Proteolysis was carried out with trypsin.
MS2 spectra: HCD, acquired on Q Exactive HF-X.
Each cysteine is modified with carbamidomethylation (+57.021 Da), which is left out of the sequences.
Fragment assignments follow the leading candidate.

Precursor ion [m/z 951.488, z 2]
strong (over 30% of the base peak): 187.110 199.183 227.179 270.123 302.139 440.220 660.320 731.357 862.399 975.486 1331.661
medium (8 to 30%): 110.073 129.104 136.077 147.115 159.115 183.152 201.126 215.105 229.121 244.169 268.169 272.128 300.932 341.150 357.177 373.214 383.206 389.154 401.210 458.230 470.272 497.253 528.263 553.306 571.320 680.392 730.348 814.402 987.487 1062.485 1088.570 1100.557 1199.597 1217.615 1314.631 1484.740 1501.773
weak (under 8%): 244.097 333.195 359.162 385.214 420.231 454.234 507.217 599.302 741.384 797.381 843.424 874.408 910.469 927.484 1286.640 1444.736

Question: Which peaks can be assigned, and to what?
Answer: 110.073: imm. H | 136.077: imm. Y | 159.115: a2 | 187.110: b2 | 199.183: int(LI-CO) | 215.105: int(VD) | 227.179: int(LI) | 244.097: int(NE) | 270.123: y2 | 272.128: int(DVG) | 302.139: b3 | 373.214: a4 | 383.206: y3 | 385.214: int(DVGI) | 401.210: b4 | 440.220: b5-H2O | 458.230: b5 | 497.253: y4 | 528.263: int(YNLH) | 553.306: b6-H2O | 571.320: b6 | 660.320: y5 | 731.357: y6 | 797.381: b8-NH3 | 814.402: b8 | 862.399: y7 | 910.469: b9-NH3 | 927.484: b9 | 975.486: y8 | 1088.570: y9 | 1199.597: y10-H2O | 1217.615: y10 | 1314.631: y11-NH3 | 1331.661: y11 | 1444.736: y12 | 1484.740: y13-NH3 | 1501.773: y13

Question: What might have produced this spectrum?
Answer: SVDVGINELIMAYNLHN
Probability: 99%